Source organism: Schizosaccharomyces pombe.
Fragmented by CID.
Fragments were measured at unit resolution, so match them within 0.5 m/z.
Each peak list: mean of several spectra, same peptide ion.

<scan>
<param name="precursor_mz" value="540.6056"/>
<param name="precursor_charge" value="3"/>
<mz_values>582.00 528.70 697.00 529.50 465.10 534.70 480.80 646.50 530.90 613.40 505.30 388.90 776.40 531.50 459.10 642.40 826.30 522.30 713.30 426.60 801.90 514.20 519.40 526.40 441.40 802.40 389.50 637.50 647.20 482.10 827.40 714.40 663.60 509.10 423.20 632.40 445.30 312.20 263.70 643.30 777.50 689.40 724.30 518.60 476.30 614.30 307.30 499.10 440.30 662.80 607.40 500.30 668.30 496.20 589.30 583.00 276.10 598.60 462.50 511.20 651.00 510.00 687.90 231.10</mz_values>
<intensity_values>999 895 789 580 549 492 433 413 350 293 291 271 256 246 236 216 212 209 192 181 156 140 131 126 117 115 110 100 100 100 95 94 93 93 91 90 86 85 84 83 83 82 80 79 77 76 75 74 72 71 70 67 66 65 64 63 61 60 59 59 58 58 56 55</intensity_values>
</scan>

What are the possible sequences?
QVTESDALYSHITR
Certainty: high, 99%

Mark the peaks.
276.10: y2 +TR; 526.40: y4 +HI; 263.70: y4++; 613.40: y5 +S; 307.30: y5++; 776.40: y6 +Y; 445.30: y7++ +L; 480.80: y8++ +A; 582.00: y10++ +SD; 646.50: y11++ +E; 697.00: y12++ +T; 465.10: y12+++; 312.20: b3-NH3; 440.30: b4-H2O; 534.70: precursor-H2O+++; 614.30: y5 isotope; 777.50: y6 isotope